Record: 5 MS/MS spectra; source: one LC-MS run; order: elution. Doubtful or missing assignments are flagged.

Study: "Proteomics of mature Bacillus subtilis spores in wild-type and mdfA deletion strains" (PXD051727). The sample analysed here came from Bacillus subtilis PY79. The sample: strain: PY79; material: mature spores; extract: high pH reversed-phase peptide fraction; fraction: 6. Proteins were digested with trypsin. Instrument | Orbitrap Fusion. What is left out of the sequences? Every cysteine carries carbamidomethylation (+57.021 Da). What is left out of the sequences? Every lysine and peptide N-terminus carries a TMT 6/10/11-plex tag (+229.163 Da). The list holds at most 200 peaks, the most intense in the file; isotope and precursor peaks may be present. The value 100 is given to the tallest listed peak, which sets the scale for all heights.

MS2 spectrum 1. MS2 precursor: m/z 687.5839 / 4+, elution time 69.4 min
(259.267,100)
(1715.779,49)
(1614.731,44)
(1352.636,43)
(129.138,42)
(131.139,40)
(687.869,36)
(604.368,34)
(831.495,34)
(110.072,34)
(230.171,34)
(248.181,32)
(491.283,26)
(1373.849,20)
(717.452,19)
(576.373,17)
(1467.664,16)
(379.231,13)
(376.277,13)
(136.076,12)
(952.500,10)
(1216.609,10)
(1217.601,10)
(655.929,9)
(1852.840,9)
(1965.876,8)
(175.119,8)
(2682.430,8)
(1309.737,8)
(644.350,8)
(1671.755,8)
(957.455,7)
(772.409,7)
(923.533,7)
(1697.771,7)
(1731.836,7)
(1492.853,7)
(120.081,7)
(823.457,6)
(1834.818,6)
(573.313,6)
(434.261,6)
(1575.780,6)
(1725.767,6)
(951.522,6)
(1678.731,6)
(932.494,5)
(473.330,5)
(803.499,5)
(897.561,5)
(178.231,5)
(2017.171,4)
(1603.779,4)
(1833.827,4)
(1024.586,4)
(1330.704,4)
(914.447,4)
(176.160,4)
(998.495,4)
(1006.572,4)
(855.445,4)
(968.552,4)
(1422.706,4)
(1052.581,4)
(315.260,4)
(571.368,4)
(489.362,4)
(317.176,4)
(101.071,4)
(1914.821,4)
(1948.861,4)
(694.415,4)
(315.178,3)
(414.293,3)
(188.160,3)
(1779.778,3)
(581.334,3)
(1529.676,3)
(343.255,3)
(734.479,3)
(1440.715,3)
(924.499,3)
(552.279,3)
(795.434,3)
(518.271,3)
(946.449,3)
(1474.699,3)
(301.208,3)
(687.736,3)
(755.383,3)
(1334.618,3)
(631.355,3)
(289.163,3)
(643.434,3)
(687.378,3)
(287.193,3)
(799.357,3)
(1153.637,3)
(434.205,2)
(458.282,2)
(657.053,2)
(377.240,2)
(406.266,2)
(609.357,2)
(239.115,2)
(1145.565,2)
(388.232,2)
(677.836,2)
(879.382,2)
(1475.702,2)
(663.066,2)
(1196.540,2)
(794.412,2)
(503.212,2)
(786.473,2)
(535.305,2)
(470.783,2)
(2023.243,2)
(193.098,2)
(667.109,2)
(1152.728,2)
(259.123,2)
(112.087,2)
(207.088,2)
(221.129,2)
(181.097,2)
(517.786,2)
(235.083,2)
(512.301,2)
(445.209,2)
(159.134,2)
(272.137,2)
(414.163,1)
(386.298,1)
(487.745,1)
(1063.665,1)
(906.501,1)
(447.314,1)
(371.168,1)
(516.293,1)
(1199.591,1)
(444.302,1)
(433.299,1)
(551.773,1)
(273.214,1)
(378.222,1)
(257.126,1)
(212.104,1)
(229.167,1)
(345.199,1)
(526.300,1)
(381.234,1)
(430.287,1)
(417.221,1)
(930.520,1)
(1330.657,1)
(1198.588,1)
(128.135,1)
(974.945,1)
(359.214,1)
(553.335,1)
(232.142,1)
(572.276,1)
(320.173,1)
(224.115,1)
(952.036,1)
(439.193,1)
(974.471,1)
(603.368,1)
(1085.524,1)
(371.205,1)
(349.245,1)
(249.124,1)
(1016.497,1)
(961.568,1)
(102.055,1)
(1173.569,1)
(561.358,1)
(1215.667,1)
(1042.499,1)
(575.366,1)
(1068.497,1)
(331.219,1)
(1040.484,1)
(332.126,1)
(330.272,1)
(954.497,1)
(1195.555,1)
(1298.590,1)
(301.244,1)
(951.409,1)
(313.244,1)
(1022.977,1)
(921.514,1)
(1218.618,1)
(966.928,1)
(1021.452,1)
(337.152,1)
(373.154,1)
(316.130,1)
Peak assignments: immonium Q (101.071) | immonium H (110.072) | immonium R-NH3 (112.087) | immonium F (120.081) | reporter ion (128.135) | reporter ion (129.138) | reporter ion (131.139) | immonium Y (136.076) | y1 (175.119) | cleaved tag (230.171) | y2 (232.142) | internal-QAG (257.126) | y3-NH3 (272.137) | b1 (287.193) | y3 (289.163) | y4-NH3 (371.205) | internal-QPM[Oxidation] (373.154) | y4 (388.232) | a2 (406.266) | b2 (434.261) | b3 (491.283) | y5 (516.293) | b8-H2O++ (526.300) | b8++ (535.305) | y6 (573.313) | a4 (576.373) | b4 (604.368) | y7 (644.350) | b5 (717.452) | y8-NH3 (755.383) | y8 (772.409) | a6 (803.499) | b6 (831.495) | y9-CH4SO (855.445) | b7-NH3 (951.522) | y10-CH4SO (952.500) | b7 (968.552) | y10 (1016.497) | b8-NH3 (1052.581) | y13-CH4SO (1330.657) | b11-H2O (1422.706) | b11 (1440.715) | y14-CH4SO (1467.664) | a12 (1575.780) | b12 (1603.779) | y15-CH4SO (1614.731) | y15 (1678.731) | y16-CH4SO (1715.779) | b13 (1731.836) | y16 (1779.778) | y17-CH4SO (1852.840)
Shortlist:
  GFGILNHTFDSYQPM[Oxidation]QAGQVGGR plus a sodium ion in place of a proton (+21.982 Da), site not determined - 0.90
Protein match: Large ribosomal subunit assembly factor BipA (bipA, O07631)
Position in protein: 463-485

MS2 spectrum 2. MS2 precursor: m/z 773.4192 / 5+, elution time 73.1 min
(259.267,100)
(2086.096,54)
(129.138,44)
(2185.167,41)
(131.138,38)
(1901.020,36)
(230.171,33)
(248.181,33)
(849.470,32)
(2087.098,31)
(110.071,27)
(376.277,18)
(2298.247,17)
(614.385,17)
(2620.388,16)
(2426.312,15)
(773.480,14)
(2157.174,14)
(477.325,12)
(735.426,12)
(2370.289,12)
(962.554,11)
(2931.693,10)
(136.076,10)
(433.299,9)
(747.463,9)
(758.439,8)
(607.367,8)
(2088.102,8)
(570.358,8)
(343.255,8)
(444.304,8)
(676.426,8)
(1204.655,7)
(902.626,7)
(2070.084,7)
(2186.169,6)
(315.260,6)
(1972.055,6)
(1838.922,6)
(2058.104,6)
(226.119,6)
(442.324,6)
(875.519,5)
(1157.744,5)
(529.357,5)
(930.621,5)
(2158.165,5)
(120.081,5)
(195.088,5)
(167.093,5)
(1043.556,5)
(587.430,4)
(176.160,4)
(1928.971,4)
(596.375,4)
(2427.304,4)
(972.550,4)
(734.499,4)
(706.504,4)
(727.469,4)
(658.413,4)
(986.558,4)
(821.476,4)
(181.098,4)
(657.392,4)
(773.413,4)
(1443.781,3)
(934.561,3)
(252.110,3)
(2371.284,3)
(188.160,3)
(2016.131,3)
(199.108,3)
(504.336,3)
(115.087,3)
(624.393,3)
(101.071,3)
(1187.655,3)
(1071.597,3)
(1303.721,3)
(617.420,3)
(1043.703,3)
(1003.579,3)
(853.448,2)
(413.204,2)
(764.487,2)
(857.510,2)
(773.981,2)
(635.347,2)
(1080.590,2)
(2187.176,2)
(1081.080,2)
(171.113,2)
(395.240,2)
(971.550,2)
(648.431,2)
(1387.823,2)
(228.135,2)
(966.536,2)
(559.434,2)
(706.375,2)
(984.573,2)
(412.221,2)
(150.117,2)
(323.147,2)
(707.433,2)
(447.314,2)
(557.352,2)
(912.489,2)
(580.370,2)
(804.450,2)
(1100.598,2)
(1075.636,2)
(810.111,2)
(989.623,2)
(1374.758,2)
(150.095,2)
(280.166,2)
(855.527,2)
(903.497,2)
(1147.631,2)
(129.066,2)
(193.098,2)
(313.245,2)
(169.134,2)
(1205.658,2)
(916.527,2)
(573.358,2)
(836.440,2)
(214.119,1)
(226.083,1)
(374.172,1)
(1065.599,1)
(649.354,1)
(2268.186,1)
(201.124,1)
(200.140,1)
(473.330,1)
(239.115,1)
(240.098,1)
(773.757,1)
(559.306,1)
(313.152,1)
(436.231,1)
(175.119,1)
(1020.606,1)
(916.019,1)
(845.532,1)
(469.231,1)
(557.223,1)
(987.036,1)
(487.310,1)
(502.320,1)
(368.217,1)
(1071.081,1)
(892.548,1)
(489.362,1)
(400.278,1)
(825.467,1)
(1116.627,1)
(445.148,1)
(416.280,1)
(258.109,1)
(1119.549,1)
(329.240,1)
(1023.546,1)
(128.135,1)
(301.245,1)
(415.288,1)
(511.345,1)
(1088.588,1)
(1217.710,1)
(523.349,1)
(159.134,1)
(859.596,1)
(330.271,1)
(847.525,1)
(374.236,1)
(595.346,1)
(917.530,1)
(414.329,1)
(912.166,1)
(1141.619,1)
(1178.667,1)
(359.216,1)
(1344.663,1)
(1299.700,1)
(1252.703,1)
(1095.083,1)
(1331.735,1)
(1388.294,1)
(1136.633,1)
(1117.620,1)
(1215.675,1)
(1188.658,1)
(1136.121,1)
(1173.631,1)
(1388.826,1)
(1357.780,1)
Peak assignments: immonium Q (101.071) | immonium H (110.071) | immonium F (120.081) | reporter ion (128.135) | reporter ion (129.138) | reporter ion (131.138) | immonium Y (136.076) | cleaved tag (230.171) | internal-PQS (313.152) | a1 (315.260) | b1 (343.255) | internal-PEF (374.172) | y1 (376.277) | y2-H2O (415.288) | y2 (433.299) | b2 (444.304) | internal-SGK (502.320) | internal-PQSED (557.223) | y3 (570.358) | internal-ASGK (573.358) | b3 (607.367) | y4 (657.392) | a4 (707.433) | b4 (735.426) | y5 (758.439) | a5 (821.476) | b5 (849.470) | y6 (857.510) | a6 (934.561) | b6 (962.554) | y7 (971.550) | y7 isotope (972.550) | b7 (1075.636) | y18++ (1173.631) | y11 (1443.781) | y15 (2016.131)
Shortlist:
  LTYQNLLPQSEDSQASGKPEFVNVTSHGK via the M+1 peak - 0.95
PTMs: only the fixed ones
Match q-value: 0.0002
Protein match: Spore germination protein B3 (gerBC, P39571)
Position in protein: 47-75

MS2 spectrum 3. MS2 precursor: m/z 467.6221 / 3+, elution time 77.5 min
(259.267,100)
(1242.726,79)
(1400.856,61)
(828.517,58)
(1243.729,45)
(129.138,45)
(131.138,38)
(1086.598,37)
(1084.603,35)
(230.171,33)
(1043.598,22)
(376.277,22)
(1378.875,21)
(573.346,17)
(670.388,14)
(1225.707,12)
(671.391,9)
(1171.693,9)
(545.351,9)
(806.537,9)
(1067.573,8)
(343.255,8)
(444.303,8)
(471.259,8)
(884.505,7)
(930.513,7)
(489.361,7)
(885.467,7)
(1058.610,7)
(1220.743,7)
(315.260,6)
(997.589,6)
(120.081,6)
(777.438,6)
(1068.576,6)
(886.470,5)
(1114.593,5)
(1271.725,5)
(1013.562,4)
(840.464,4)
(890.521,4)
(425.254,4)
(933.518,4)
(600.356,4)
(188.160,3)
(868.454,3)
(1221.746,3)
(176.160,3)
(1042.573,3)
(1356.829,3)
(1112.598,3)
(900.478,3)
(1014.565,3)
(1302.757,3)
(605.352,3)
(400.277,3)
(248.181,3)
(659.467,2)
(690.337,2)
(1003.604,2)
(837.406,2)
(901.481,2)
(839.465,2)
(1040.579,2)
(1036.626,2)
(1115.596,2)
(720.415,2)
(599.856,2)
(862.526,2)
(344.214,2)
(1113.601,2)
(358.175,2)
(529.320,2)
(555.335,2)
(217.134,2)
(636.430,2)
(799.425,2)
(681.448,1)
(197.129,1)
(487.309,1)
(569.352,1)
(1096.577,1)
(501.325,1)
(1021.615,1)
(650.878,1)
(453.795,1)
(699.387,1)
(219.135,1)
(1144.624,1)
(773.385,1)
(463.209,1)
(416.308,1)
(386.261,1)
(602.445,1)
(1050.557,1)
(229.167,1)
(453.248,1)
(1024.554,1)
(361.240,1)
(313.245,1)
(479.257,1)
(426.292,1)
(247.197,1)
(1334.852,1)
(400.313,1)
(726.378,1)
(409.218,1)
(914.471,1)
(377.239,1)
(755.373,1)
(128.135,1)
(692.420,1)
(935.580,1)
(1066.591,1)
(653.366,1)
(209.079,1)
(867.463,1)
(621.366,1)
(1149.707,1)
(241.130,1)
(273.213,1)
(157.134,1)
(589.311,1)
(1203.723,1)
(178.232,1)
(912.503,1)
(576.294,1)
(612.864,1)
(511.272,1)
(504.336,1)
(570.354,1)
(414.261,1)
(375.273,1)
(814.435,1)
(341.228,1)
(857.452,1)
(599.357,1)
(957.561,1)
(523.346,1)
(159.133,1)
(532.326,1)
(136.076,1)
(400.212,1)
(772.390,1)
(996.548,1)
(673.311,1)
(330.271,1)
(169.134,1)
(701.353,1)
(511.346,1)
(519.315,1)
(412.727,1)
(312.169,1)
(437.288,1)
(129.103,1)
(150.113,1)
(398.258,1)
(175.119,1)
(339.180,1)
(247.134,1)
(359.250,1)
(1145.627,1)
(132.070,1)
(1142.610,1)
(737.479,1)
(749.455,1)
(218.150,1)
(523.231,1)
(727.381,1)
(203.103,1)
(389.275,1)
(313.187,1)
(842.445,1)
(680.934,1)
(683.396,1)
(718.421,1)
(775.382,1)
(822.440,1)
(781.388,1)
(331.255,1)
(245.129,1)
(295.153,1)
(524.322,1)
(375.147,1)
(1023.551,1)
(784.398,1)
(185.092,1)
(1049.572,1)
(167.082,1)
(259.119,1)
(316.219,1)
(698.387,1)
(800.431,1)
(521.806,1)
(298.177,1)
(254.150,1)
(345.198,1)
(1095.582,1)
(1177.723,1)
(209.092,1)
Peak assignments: none
Shortlist: no confident match

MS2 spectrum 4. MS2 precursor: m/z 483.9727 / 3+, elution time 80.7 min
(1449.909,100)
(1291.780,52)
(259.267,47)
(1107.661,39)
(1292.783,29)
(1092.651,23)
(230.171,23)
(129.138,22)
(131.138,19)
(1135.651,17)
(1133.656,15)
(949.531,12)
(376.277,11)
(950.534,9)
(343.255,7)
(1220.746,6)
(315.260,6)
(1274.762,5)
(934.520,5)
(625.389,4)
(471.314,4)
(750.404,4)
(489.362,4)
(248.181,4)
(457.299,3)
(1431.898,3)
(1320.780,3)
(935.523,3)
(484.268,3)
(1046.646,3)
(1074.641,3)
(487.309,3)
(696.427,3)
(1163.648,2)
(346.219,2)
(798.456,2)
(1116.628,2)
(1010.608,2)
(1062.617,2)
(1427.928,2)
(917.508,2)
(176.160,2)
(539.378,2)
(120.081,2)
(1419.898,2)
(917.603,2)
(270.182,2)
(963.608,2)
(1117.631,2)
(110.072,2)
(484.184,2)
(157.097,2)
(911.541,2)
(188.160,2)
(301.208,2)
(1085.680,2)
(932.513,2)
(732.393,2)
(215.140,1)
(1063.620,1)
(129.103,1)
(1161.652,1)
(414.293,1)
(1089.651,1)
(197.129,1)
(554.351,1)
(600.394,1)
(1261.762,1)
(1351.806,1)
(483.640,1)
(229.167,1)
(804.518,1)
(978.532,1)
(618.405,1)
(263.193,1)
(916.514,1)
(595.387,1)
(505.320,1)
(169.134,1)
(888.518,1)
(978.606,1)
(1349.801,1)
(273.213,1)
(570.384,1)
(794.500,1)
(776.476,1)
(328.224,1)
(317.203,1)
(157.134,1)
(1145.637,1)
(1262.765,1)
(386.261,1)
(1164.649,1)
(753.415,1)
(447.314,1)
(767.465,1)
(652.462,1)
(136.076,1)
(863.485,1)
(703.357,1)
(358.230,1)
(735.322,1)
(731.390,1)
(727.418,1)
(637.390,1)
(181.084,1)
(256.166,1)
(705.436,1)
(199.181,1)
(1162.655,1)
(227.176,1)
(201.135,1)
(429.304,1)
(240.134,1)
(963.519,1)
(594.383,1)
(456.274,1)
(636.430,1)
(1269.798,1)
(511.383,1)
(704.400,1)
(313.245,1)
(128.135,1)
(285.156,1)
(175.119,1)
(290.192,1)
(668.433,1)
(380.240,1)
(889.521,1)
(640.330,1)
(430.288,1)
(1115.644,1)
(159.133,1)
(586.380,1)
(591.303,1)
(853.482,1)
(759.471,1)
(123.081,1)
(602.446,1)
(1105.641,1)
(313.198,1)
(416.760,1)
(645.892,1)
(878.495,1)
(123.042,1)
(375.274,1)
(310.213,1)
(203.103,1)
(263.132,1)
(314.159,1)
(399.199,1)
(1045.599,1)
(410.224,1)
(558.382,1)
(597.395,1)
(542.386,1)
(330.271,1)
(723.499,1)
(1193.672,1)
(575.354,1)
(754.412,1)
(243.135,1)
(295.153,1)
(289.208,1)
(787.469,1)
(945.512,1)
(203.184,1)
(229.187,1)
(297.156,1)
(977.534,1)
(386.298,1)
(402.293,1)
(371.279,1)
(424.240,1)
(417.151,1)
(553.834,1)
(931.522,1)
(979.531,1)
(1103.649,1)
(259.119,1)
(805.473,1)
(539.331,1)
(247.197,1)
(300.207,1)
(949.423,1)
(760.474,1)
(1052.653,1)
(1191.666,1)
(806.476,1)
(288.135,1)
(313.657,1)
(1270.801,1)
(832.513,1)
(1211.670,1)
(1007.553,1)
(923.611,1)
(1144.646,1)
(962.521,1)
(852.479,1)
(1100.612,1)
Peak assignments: reporter ion (128.135) | reporter ion (129.138) | reporter ion (131.138) | cleaved tag (230.171) | a1 (315.260) | b1 (343.255) | y1 (376.277) | y6++ (456.274) | a3 (511.383) | b3 (539.378) | b4 (652.462) | b5 (723.499) | y4 (727.418) | y5 (798.456) | y6 (911.541) | b7 (923.611) | y7 (1010.608) | a8 (1046.646) | b8 (1074.641) | y8-H2O (1089.651) | y8 (1107.661) | precursor (1449.909)
Shortlist:
  LPVIASLEK + a sodium ion in place of a proton (+21.982 Da) (site open) - 0.85
  another sequence or form - 0.15
Protein match: ATP-dependent Clp protease ATP-binding subunit ClpX (clpX, P50866)
Position in protein: 302-310

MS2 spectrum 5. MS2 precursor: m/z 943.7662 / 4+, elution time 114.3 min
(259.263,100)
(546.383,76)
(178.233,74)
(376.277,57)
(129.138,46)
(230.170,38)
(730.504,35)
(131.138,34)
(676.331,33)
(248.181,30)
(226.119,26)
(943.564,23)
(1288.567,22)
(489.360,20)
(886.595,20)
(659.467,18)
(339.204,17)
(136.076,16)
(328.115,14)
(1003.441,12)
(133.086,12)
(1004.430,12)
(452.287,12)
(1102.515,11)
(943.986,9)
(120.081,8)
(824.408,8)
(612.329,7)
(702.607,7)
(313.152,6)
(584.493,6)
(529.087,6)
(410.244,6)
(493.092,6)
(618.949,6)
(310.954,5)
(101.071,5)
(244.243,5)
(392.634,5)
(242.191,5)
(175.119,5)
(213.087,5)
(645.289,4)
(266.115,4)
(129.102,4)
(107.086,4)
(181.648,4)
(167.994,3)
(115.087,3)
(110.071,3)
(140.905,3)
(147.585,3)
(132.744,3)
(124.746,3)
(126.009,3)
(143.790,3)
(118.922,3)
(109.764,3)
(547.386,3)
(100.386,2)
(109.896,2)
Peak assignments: immonium Q (101.071) | reporter ion (129.138) | reporter ion (131.138) | immonium Y (136.076) | cleaved tag (230.170) | internal-SPQ (313.152) | internal-PDD (328.115) | internal-PQI (339.204) | y1 (376.277) | internal-PQII (452.287) | y2 (489.360) | y3 (546.383) | y3 isotope (547.386) | b4-CH4SO (612.329) | y4 (659.467) | b4 (676.331) | y5 (730.504) | b6-CH4SO (824.408) | y7 (886.595) | b7 (1003.441) | b8 (1102.515) | b10 (1288.567)
Shortlist:
  GNQM[Oxidation]PDDVN[Deamidated]ALSPQIIIGAQYIQTAGVALGLK via the M+1 peak - 0.85
  another sequence or form - 0.15
PTMs: oxidation on M4 and deamidation on N9
Protein match: Pyruvate dehydrogenase E1 component subunit alpha (pdhA, P21881)
Position in protein: 131-162